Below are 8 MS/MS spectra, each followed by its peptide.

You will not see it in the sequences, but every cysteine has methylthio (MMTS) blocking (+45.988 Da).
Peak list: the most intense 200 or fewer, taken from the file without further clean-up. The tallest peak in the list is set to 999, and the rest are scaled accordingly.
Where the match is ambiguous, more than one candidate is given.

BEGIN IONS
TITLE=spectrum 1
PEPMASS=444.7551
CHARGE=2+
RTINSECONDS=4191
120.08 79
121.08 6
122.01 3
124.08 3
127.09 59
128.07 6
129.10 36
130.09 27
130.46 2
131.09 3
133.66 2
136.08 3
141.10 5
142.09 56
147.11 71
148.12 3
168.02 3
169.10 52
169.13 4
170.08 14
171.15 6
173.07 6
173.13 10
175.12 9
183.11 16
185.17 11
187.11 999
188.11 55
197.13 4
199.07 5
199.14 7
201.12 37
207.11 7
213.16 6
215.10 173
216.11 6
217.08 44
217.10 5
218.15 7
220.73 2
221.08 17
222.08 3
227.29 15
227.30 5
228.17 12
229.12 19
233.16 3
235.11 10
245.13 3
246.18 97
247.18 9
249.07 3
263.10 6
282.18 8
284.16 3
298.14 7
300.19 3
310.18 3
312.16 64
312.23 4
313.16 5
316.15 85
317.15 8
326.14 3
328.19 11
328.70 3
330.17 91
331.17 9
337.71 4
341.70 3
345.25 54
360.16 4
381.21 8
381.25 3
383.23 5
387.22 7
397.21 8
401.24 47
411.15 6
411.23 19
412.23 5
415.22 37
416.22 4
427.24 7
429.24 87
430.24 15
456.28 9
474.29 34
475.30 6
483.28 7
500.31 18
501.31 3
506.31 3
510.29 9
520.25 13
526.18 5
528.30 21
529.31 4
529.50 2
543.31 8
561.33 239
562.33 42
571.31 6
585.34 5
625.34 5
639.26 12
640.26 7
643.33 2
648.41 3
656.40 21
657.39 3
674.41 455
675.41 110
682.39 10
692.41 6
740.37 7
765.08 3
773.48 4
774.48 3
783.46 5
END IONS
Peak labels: 147.11 y1, 246.18 y2, 345.25 y3, 474.29 y4, 561.33 y5, 674.41 y6, 337.71 y6^2, 773.48 y7, 215.10 b2, 328.19 b3, 415.22 b4, 643.33 b6, 129.10 y1-18, 130.09 y1-17, 228.17 y2-18, 456.28 y4-18, 543.31 y5-18, 656.40 y6-18, 328.70 y6-18^2, 310.18 b3-18, 397.21 b4-18, 187.11 a2, 300.19 a3, 387.22 a4, 171.15 internal-VV-28, 173.13 internal-LS-28, 183.11 internal-LS-18, 185.17 internal-VL-28, 199.07 internal-SE-18, 199.14 internal-VV, 201.12 internal-LS, 213.16 internal-VL, 217.08 internal-SE, 229.12 internal-EV, 298.14 internal-SEV-18, 312.16 internal-LSE-18, 316.15 internal-SEV, 330.17 internal-LSE, 429.24 internal-VLSE, 131.09 y1-17+i, 148.12 y1+i, 188.11 a2+i, 216.11 b2+i, 247.18 y2+i, 313.16 internal-LSE-18+i, 317.15 internal-SEV+i, 331.17 internal-LSE+i, 416.22 b4+i, 430.24 internal-VLSE+i, 475.30 y4+i, 562.33 y5+i, 675.41 y6+i, 774.48 y7+i
Peptide matches:
1. DVLSEVVK (0.99)

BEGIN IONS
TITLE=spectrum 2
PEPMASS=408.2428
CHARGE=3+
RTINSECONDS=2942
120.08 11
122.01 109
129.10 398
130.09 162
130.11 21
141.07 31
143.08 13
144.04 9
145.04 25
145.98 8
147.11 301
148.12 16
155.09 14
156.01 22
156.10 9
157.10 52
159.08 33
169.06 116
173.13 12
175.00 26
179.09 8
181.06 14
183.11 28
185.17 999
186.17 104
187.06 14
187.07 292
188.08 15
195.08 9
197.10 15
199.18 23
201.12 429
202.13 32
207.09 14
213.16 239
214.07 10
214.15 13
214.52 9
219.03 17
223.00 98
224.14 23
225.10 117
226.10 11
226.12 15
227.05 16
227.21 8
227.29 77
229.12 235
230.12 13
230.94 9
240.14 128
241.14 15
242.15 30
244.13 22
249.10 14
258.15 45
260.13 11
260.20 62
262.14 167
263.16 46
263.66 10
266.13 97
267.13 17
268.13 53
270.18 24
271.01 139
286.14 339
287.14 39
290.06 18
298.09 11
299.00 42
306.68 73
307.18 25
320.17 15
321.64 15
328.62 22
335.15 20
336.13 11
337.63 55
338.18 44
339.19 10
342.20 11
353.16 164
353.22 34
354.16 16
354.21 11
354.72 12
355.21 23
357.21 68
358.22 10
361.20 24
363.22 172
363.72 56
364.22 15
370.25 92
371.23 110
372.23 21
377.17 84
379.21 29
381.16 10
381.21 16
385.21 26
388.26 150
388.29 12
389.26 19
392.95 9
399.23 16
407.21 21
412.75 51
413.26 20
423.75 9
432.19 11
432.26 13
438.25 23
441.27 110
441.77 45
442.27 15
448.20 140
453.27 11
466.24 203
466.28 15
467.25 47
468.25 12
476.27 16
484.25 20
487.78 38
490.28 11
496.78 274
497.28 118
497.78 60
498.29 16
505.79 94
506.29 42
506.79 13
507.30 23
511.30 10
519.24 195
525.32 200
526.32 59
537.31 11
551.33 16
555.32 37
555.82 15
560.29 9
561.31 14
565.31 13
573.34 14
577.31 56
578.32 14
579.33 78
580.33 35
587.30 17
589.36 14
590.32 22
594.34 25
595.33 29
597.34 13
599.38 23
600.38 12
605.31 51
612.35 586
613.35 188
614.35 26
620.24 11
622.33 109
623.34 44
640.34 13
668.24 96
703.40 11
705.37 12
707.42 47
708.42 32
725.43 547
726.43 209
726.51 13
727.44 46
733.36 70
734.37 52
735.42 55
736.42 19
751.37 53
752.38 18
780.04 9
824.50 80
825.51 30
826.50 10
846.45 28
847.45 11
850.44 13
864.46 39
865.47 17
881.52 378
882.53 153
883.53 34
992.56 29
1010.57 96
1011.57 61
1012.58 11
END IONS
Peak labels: 147.11 y1, 260.20 y2, 388.26 y3, 525.32 y4, 263.16 y4^2, 612.35 y5, 306.68 y5^2, 725.43 y6, 363.22 y6^2, 824.50 y7, 412.75 y7^2, 881.52 y8, 441.27 y8^2, 1010.57 y9, 505.79 y9^2, 555.32 y10^2, 213.16 b2, 342.20 b3, 399.23 b4, 129.10 y1-18, 130.09 y1-17, 370.25 y3-18, 371.23 y3-17, 507.30 y4-18, 594.34 y5-18, 595.33 y5-17, 707.42 y6-18, 354.21 y6-18^2, 432.26 y8-18^2, 992.56 y9-18, 496.78 y9-18^2, 381.21 b4-18, 185.17 a2, 157.10 internal-GV, 159.08 internal-EG-28, 169.06 internal-EG-18, 173.13 internal-LS-28, 183.11 internal-LS-18, 187.07 internal-EG, 197.10 internal-SH-28, 201.12 internal-LS, 207.09 internal-SH-18, 214.15 internal-QL-28, 225.10 internal-SH, 229.12 internal-VE, 242.15 internal-QL, 266.13 internal-HQ, 268.13 internal-VEG-18, 270.18 internal-GVL, 286.14 internal-VEG, 320.17 internal-LSH-18, 335.15 internal-SHQ-18, 338.18 internal-LSH, 353.16 internal-SHQ, 357.21 internal-GVLS, 379.21 internal-HQL, 385.21 internal-VEGV, 466.24 internal-LSHQ, 130.11 y1-18+i, 148.12 y1+i, 186.17 a2+i, 188.08 internal-EG+i, 202.13 internal-LS+i, 226.10 internal-SH+i, 230.12 internal-VE+i, 263.66 y4^2+i, 267.13 internal-HQ+i, 287.14 internal-VEG+i, 307.18 y5^2+i, 339.19 internal-LSH+i, 354.16 internal-SHQ+i, 358.22 internal-GVLS+i, 363.72 y6^2+i, 364.22 y6^2+2i, 372.23 y3-17+i, 389.26 y3+i, 413.26 y7^2+i, 441.77 y8^2+i, 442.27 y8^2+2i, 467.25 internal-LSHQ+i, 468.25 internal-LSHQ+2i, 497.28 y9-18^2+i, 497.78 y9-18^2+2i, 498.29 y9-18^2+3i, 506.29 y9^2+i, 506.79 y9^2+2i, 526.32 y4+i, 555.82 y10^2+i, 613.35 y5+i, 614.35 y5+2i, 726.43 y6+i, 727.44 y6+2i, 825.51 y7+i, 826.50 y7+2i, 882.53 y8+i, 883.53 y8+2i, 1011.57 y9+i, 1012.58 y9+2i
Peptide matches:
1. IVEGVLSHQLK (0.99)

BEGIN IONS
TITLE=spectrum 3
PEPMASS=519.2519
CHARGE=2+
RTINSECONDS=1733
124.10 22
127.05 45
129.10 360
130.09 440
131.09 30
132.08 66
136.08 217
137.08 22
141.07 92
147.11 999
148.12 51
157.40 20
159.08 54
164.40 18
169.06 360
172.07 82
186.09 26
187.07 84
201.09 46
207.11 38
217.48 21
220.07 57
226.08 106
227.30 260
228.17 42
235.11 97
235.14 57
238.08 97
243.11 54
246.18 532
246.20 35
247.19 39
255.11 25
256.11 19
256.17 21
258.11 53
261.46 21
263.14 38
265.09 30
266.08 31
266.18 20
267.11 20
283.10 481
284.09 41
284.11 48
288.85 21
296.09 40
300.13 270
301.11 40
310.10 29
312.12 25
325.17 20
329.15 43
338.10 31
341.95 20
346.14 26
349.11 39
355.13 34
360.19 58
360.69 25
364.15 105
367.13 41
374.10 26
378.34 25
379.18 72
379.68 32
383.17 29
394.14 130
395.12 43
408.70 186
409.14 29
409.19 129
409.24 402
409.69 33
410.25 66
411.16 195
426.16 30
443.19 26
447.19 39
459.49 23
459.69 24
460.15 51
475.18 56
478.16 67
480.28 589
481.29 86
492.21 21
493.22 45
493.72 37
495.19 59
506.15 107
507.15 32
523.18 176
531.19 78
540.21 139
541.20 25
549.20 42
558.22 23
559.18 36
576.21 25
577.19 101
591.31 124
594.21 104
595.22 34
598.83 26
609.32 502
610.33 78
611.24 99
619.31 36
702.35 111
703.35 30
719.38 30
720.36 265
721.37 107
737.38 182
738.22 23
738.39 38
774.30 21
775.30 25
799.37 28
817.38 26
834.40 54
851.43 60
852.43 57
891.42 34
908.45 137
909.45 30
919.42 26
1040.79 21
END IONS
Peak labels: 147.11 y1, 246.18 y2, 409.24 y3, 480.28 y4, 609.32 y5, 737.38 y6, 851.43 y7, 908.45 y8, 187.07 b2, 301.11 b3, 558.22 b5, 129.10 y1-18, 130.09 y1-17, 228.17 y2-18, 591.31 y5-18, 719.38 y6-18, 720.36 y6-17, 360.19 y6-18^2, 834.40 y7-17, 891.42 y8-17, 169.06 b2-18, 283.10 b3-18, 284.09 b3-17, 411.16 b4-18, 540.21 b5-18, 611.24 b6-18, 774.30 b7-18, 159.08 a2, 172.07 internal-GN, 201.09 internal-EA, 207.11 internal-AY-28, 235.11 internal-AY, 235.14 internal-YV-28, 243.11 internal-NQ, 258.11 internal-QE, 263.14 internal-YV, 300.13 internal-GNQ, 329.15 internal-QEA, 346.14 internal-EAY-18, 364.15 internal-EAY, 443.19 internal-NQEA, 492.21 internal-QEAY, 136.08 Y immonium, 131.09 y1-17+i, 137.08 Y immonium+i, 148.12 y1+i, 247.19 y2+i, 284.11 b3-18+i, 410.25 y3+i, 481.29 y4+i, 610.33 y5+i, 721.37 y6-17+i, 738.39 y6+i, 852.43 y7+i, 909.45 y8+i
Peptide matches:
1. EGNQEAYVK (0.90)

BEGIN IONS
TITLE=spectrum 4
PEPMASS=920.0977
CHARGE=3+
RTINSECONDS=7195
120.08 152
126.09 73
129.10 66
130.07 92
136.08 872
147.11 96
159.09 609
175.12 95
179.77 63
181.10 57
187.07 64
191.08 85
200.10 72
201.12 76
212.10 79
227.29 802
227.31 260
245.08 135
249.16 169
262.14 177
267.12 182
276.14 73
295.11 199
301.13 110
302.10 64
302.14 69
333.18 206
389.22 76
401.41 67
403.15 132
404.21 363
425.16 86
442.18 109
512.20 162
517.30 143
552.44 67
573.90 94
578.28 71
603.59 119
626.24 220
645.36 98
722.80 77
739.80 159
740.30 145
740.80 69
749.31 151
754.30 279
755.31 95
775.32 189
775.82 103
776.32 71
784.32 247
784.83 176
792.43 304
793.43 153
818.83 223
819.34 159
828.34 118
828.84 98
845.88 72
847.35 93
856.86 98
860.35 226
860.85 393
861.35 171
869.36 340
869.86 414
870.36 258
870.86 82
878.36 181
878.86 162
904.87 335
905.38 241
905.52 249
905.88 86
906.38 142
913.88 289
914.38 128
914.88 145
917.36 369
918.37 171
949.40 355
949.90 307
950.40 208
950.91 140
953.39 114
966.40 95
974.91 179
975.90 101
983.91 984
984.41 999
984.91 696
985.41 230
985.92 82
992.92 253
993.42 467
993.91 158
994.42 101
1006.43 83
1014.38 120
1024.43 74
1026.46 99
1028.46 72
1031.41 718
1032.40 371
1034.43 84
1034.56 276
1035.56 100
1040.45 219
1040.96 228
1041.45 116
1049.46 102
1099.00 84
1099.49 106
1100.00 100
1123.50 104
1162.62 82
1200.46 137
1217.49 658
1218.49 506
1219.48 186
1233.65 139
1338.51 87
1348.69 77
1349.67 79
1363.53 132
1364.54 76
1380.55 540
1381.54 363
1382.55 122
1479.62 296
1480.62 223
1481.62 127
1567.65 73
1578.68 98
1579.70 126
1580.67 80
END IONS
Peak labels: 147.11 y1, 262.14 y2, 333.18 y3, 404.21 y4, 517.30 y5, 645.36 y6, 792.43 y7, 905.52 y8, 1034.56 y9, 1162.62 y10, 1233.65 y11, 1348.69 y12, 578.28 b5, 953.39 b8, 1024.43 b9, 1123.50 b10, 129.10 y1-18, 1006.43 b9-18, 1578.68 b15-18, 249.16 a2, 302.10 internal-GED, 302.14 internal-TEA, 389.22 internal-LFQ, 403.15 internal-TGED, 120.08 F immonium, 136.08 Y immonium, 793.43 y7+i, 1035.56 y9+i
Peptide matches:
1. LYTEAMEDAVTGEDAQELFQIAADK (0.99)

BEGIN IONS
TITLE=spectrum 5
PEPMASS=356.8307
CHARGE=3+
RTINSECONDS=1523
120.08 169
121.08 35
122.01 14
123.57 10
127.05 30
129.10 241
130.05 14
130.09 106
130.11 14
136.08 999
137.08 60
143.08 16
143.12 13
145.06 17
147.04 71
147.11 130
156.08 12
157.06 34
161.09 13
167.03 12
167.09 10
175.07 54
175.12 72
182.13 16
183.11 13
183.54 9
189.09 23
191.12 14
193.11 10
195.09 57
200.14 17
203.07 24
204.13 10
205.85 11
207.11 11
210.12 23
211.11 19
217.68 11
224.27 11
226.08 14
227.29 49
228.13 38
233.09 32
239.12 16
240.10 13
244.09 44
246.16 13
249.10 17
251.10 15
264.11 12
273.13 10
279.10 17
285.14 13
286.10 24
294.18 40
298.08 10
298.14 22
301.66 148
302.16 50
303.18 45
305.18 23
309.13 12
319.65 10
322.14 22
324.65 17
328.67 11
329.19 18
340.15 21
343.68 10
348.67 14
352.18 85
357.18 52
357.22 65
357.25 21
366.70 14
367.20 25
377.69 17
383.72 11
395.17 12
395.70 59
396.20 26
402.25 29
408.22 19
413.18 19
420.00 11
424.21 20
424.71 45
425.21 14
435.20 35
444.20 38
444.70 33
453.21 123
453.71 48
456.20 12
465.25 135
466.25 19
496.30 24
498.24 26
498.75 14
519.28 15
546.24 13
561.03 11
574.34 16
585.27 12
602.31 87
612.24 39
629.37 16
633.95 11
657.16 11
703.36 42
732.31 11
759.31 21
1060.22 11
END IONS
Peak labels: 147.11 y1, 294.18 y2, 408.22 y3, 465.25 y4, 602.31 y5, 301.66 y5^2, 703.36 y6, 352.18 y6^2, 395.70 y7^2, 453.21 y8^2, 279.10 b2, 129.10 y1-18, 130.09 y1-17, 444.20 y8-18^2, 251.10 a2, 161.09 internal-ST-28, 167.09 internal-HG-28, 175.07 internal-DS-28, 189.09 internal-ST, 195.09 internal-HG, 203.07 internal-DS, 239.12 internal-TH, 309.13 internal-HGN, 456.20 internal-HGNF, 120.08 F immonium, 136.08 Y immonium, 121.08 F immonium+i, 130.11 y1-18+i, 137.08 Y immonium+i, 302.16 y5^2+i, 396.20 y7^2+i, 453.71 y8^2+i, 466.25 y4+i
Peptide matches:
1. YDSTHGNFK (0.99)

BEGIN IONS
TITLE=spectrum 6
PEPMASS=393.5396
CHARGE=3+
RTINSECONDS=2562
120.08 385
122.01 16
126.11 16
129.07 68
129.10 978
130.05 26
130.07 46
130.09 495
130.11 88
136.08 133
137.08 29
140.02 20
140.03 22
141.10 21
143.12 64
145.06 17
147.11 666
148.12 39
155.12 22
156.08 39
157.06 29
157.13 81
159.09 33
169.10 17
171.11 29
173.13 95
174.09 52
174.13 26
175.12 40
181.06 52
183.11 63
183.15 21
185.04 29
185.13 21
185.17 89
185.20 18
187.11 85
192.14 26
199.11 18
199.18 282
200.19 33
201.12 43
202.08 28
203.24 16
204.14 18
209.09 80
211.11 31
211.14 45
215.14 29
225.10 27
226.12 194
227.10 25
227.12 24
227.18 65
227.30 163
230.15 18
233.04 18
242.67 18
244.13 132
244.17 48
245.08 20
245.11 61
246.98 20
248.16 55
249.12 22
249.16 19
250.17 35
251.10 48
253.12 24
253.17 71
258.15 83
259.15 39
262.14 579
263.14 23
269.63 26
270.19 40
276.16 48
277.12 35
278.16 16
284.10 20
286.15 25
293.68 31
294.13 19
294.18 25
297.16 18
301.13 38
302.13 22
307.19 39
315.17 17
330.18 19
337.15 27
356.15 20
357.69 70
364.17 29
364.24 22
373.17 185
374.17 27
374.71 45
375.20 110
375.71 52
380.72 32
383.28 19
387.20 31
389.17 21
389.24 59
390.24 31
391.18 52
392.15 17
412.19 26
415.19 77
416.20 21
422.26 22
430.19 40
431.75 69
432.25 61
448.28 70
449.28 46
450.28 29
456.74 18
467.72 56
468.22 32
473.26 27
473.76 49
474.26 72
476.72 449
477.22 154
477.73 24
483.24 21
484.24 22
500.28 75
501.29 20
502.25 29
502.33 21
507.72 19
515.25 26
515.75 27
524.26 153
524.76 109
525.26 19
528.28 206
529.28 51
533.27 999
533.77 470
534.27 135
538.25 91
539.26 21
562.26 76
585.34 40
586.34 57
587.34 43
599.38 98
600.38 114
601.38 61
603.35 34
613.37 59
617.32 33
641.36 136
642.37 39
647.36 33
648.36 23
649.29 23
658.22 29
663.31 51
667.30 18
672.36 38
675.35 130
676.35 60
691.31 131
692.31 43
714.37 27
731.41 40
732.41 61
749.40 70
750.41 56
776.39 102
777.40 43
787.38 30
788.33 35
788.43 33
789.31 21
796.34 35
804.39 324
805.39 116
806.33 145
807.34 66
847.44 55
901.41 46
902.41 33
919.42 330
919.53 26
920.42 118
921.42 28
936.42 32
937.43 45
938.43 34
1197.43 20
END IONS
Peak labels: 147.11 y1, 262.14 y2, 391.18 y3, 538.25 y4, 269.63 y4^2, 667.30 y5, 796.34 y6, 476.72 y7^2, 533.27 y8^2, 227.18 b2, 383.28 b3, 192.14 b3^2, 641.36 b5, 788.43 b6, 129.10 y1-18, 130.09 y1-17, 244.13 y2-18, 245.11 y2-17, 373.17 y3-18, 649.29 y5-18, 467.72 y7-18^2, 524.26 y8-18^2, 199.18 a2, 613.37 a5, 245.08 internal-ED, 249.12 internal-EF-28, 270.19 internal-IR, 277.12 internal-EF, 286.15 internal-RE, 392.15 internal-FED, 415.19 internal-REE, 528.28 internal-IREE, 562.26 internal-REEF, 120.08 F immonium, 148.12 y1+i, 200.19 a2+i, 263.14 y2+i, 374.17 y3-18+i, 416.20 internal-REE+i, 468.22 y7-18^2+i, 477.22 y7^2+i, 477.73 y7^2+2i, 524.76 y8-18^2+i, 525.26 y8-18^2+2i, 529.28 internal-IREE+i, 533.77 y8^2+i, 534.27 y8^2+2i, 539.26 y4+i, 642.37 b5+i
Peptide matches:
1. LIREEFEDK (0.99)

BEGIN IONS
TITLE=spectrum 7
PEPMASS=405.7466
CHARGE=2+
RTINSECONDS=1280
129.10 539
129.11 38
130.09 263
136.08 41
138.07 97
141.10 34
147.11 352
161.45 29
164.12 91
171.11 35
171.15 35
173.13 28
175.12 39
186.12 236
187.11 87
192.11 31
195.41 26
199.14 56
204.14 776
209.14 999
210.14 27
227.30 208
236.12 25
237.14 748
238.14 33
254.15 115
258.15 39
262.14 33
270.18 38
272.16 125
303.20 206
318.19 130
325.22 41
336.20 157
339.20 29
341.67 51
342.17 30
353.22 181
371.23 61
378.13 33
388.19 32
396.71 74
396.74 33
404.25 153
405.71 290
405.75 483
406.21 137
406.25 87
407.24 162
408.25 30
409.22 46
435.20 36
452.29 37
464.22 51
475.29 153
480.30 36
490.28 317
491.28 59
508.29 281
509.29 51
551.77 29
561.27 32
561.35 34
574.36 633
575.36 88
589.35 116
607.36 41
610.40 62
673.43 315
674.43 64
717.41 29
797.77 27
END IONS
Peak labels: 147.11 y1, 204.14 y2, 303.20 y3, 475.29 y5, 574.36 y6, 673.43 y7, 237.14 b2, 336.20 b3, 508.29 b5, 607.36 b6, 129.10 y1-18, 130.09 y1-17, 186.12 y2-18, 187.11 y2-17, 318.19 b3-18, 490.28 b5-18, 589.35 b6-18, 209.14 a2, 480.30 a5, 396.74 parent-18^2, 405.75 parent^2, 171.11 internal-VA, 171.15 internal-VV-28, 199.14 internal-VV, 254.15 internal-VAT-18, 258.15 internal-TVG, 270.18 internal-VVA, 272.16 internal-VAT, 371.23 internal-VVAT, 210.14 a2+i, 238.14 b2+i, 406.25 parent^2+i, 491.28 b5-18+i, 509.29 b5+i, 575.36 y6+i, 674.43 y7+i
Peptide matches:
1. HVVATVGK (0.99)

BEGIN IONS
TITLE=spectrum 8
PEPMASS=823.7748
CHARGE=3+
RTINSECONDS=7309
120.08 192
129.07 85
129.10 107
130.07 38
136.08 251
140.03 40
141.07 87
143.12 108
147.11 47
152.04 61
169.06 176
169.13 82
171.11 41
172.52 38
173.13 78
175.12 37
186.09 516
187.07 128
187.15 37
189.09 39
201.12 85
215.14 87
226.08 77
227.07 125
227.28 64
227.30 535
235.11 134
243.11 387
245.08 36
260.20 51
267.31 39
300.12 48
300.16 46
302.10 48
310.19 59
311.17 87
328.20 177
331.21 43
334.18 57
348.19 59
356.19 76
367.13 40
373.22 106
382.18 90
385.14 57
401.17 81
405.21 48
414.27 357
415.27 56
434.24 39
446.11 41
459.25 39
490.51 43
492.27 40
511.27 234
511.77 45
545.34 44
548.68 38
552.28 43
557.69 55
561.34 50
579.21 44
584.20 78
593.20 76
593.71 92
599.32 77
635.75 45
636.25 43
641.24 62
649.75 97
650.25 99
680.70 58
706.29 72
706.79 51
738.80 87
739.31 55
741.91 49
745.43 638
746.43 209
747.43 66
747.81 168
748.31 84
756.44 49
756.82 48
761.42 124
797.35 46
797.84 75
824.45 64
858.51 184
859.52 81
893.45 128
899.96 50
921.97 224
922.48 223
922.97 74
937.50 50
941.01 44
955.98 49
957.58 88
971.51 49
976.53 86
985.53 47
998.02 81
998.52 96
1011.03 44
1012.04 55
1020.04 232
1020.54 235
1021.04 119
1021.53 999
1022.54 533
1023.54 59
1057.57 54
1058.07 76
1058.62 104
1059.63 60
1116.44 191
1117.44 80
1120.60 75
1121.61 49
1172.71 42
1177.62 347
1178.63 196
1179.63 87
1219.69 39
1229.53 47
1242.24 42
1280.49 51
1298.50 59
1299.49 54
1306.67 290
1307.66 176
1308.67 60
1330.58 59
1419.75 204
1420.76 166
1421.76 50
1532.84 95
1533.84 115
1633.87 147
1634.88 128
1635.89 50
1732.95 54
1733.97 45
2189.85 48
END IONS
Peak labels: 147.11 y1, 545.34 y4, 761.42 y6, 1021.53 y8, 511.27 y8^2, 1120.60 y9, 1177.62 y10, 1306.67 y11, 1419.75 y12, 1532.84 y13, 1633.87 y14, 1732.95 y15, 1057.57 y18^2, 186.09 b2, 243.11 b3, 356.19 b4, 129.10 y1-18, 169.06 b2-17, 226.08 b3-17, 328.20 a4, 300.16 internal-LEG, 334.18 internal-GIY, 348.19 internal-IYA, 382.18 internal-YAF, 405.21 internal-GIYA, 120.08 F immonium, 136.08 Y immonium, 511.77 y8^2+i, 1022.54 y8+i, 1023.54 y8+2i, 1058.07 y18^2+i, 1121.61 y9+i, 1178.63 y10+i, 1179.63 y10+2i, 1307.66 y11+i, 1308.67 y11+2i, 1420.76 y12+i, 1421.76 y12+2i, 1533.84 y13+i, 1634.88 y14+i, 1635.89 y14+2i
Peptide matches:
1. GQGIYAFVTLLEGVPYSEELRK (0.99)

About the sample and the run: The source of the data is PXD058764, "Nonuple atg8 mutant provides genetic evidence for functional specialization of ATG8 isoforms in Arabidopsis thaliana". The sample comes from Arabidopsis thaliana. Recorded for this sample: strain: Col-0; material: seedlings, 7-day-old; extract: streptavidin pull-down of biotinylated proteins, on-bead trypsin digest. Enzyme used for proteolysis: trypsin. Spectra from Orbitrap Exploris 480, fragmentation method HCD.